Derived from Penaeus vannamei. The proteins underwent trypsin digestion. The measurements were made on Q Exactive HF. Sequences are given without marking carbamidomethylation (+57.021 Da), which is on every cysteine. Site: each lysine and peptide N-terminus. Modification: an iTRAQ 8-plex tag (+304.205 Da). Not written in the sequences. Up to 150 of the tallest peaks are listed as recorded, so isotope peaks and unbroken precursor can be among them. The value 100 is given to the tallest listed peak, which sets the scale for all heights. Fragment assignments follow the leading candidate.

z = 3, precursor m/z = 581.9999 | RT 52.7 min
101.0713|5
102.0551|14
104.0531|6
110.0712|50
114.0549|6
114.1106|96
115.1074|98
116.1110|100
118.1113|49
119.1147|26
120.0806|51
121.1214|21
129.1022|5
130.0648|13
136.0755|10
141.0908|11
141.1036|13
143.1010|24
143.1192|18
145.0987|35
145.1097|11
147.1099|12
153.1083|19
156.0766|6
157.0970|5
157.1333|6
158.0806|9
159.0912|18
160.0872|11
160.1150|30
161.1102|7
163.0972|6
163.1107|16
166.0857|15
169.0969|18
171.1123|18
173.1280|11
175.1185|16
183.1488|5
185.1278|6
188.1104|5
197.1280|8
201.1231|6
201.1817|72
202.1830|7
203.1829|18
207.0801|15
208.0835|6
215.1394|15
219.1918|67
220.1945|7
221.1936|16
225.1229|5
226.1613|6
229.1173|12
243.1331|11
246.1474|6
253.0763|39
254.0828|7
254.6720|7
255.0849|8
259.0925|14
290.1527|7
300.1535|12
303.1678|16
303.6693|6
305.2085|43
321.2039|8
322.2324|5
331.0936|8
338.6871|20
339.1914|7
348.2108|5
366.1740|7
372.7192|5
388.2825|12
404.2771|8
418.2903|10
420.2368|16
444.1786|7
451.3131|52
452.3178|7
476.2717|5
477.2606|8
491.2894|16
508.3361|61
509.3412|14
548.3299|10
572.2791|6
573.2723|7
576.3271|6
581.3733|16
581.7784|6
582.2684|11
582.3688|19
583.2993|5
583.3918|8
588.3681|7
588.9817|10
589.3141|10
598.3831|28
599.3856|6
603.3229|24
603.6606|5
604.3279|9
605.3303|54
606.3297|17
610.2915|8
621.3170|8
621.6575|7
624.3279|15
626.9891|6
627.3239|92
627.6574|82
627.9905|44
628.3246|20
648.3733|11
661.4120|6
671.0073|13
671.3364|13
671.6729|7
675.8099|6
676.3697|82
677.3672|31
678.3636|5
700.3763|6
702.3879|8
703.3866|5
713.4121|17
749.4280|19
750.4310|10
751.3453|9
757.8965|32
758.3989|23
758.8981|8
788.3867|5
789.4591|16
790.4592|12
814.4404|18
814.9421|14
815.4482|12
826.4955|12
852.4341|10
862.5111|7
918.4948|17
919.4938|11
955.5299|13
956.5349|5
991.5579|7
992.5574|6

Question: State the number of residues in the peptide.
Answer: Number of residues: 9.

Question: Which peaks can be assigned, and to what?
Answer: y1+ +F (166.0857) | y2+ +K (598.3831) | y3+ +D (713.4121) | y4+ +L (826.4955) | y5+ +E (955.5299) | b1+ +W (491.2894) | b2+ +N (605.3303) | b3+ +A (676.3697) | b4+ +I (789.4591) | b5+ +E (918.4948) | a3+ (648.3733) | p-NH3+++ (576.3271) | immonium E (102.0551) | immonium W (159.0912) | reporter ion (114.1106) | reporter ion (115.1074) | reporter ion (116.1110) | reporter ion (118.1113) | reporter ion (119.1147) | reporter ion (121.1214) | y2+ isotope (599.3856) | b2+ isotope (606.3297) | b3+ isotope (677.3672) | b4+ isotope (790.4592) | b5+ isotope (919.4938) | y5+ isotope (956.5349)

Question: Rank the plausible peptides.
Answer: WNAIELDKF
Reliability: 99%

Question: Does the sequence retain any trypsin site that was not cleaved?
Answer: The enzyme failed to cut after K8, giving a count of 1.

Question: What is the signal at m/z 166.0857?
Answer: m/z 166.0857 is due to y1+, that is, the last residue (F), charge 1+.